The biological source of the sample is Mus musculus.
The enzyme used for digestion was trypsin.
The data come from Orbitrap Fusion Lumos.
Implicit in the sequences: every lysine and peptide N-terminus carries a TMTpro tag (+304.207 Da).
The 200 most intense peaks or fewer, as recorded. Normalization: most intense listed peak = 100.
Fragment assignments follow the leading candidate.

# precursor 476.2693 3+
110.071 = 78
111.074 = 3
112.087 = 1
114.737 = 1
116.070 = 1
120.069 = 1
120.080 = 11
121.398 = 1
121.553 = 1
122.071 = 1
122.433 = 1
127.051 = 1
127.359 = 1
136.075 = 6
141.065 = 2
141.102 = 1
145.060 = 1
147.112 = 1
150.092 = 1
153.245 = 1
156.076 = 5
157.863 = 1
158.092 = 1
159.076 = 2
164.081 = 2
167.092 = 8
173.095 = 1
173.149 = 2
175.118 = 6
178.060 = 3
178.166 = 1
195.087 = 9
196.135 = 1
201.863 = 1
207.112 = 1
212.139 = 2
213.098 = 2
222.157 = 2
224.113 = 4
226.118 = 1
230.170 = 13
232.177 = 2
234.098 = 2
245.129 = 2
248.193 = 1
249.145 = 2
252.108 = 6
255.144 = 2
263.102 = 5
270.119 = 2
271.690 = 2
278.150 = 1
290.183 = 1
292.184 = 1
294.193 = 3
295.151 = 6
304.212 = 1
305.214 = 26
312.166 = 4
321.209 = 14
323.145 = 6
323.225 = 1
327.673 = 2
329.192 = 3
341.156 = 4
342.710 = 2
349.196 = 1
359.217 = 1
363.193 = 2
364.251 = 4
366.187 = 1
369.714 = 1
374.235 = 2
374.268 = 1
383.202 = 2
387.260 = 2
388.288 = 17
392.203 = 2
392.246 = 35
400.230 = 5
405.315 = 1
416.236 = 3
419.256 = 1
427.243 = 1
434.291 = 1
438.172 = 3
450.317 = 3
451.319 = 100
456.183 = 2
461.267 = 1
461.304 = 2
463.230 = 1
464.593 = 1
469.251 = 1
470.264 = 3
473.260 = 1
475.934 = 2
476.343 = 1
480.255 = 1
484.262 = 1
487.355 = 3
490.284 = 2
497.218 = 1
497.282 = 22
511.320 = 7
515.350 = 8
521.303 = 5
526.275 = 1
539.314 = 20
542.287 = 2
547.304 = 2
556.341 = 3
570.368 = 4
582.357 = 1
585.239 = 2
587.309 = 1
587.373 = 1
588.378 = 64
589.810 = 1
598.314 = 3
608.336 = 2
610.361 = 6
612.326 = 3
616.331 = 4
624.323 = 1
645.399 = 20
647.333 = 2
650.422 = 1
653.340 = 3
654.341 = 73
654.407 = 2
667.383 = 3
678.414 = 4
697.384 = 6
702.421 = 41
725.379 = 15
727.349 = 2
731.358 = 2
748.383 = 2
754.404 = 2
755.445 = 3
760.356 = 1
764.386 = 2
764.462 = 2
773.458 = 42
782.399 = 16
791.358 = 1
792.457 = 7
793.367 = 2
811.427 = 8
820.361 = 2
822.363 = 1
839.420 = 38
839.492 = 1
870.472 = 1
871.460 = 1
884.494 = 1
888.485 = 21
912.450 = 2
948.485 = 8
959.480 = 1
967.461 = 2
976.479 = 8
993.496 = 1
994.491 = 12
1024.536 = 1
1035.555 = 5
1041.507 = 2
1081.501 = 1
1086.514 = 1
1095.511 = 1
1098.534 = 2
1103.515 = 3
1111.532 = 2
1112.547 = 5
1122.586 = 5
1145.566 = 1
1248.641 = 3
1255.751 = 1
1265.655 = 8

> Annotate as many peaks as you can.
451.319 y1 | 110.071 imm. H | 654.341 b3 | 588.378 y2 | 773.458 y5 | 702.421 y4 | 839.420 b6 | 392.246 b1 | 305.214 tag ion | 888.485 y6 | 539.314 b2 | 645.399 y3 | 782.399 b5 | 725.379 b4 | 120.080 imm. F | 195.087 int(GH) | 811.427 a6 | 976.479 b7 | 167.092 int(GH-CO) | 948.485 a7 | 511.320 a2 | 323.145 int(AGGH) | 697.384 a4 | 252.108 int(GGH) | 1035.555 y7 | 521.303 b2-H2O | 263.102 int(FN(deam)) | 570.368 y2-H2O | 364.251 a1 | 111.074 imm. H M+1 | 470.264 parent-H2O+++ | 754.404 a5 | 764.386 b5-H2O | 434.291 y1-NH3 | 871.460 y6-NH3

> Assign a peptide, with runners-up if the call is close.
SFN(deam)AGGHK
Estimated confidence: confident, 99%

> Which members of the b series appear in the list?
b1, b2, b3, b4, b5, b6 and b7.

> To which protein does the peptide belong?
Non-selective voltage-gated ion channel VDAC2 (Vdac2, Q60930), residues 279 to 286.

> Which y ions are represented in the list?
y1, y2, y3, y4, y5, y6 and y7.